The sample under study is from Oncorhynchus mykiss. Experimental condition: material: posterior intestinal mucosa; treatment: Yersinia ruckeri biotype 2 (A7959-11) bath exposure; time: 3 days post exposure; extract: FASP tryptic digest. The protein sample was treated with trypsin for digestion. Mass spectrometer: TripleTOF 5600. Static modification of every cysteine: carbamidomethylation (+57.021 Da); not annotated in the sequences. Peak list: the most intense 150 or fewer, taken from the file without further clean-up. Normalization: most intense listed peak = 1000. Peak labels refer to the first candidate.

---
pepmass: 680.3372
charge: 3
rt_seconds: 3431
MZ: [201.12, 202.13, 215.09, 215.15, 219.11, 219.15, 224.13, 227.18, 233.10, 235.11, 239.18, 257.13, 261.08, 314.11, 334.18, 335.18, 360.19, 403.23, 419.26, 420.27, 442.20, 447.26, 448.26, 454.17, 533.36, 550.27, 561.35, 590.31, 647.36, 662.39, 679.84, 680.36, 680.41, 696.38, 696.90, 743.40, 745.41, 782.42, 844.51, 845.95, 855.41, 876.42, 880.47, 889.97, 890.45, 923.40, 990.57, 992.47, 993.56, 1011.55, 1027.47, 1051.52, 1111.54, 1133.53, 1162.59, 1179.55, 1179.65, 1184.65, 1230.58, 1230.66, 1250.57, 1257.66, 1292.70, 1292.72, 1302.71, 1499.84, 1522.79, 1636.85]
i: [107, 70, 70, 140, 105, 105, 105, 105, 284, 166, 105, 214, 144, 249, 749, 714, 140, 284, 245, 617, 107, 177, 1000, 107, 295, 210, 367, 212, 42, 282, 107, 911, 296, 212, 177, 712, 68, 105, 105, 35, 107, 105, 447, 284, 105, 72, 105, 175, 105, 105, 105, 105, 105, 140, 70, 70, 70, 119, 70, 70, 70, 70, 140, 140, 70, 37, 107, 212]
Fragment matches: 743.40 is y6; 880.47 is y7; 993.56 is y8; 590.31 is y10 2+; 1292.70 is y11; 696.38 is y12 2+; 1522.79 is y13; 1636.85 is y14; 889.97 is y16 2+; 1162.59 is y10-NH3; 845.95 is y15-NH3 2+; 314.11 is b3-H2O; 233.10 is a2
Peptide: EMAANMVIGELHPDDRLK
Confidence: firm, 99%
Modifications: none | Explained intensity: 23% | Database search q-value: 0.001